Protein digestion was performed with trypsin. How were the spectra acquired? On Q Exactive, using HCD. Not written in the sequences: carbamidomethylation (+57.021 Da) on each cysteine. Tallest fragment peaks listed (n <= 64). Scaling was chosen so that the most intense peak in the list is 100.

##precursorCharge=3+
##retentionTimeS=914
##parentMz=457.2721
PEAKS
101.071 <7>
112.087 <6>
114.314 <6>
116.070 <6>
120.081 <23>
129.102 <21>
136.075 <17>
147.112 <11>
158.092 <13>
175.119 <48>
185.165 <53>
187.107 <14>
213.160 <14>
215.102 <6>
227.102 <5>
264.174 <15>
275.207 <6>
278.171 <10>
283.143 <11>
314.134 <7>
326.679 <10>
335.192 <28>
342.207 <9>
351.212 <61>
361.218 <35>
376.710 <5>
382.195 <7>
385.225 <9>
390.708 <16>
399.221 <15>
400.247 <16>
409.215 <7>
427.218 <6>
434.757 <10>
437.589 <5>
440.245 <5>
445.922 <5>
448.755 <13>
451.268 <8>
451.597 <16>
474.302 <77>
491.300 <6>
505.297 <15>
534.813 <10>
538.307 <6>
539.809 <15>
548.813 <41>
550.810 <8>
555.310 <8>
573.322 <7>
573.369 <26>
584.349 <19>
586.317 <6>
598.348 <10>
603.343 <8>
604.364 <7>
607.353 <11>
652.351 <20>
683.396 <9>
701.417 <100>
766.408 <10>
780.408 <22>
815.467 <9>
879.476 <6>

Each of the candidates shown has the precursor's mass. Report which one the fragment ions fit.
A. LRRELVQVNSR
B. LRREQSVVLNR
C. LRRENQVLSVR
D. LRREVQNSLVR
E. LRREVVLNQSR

Chosen: C (LRRENQVLSVR). Matched b and y ion counts: 5 for A, 7 for B, 13 for C, 8 for D and 5 for E.

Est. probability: 0.99
What each peak is:
101.071	Q immonium
112.087	R-NH3 immonium
158.092	y1-NH3
175.119	y1
185.165	internal VL-CO
187.107	internal SV
213.160	internal VL
278.171	b4²⁺
326.679	b5-NH3²⁺
335.192	b5²⁺
361.218	y3
390.708	b6-NH3²⁺
399.221	b6²⁺
440.245	b7-NH3²⁺
448.755	b7²⁺
451.268	prec-H2O³⁺
451.597	prec-NH3³⁺
474.302	y4
505.297	b8²⁺
538.307	b4-NH3
539.809	b9-H2O²⁺
548.813	b9²⁺
550.810	y9²⁺
573.369	y5
598.348	b10²⁺
652.351	b5-NH3
780.408	b6-NH3
815.467	y7
879.476	b7-NH3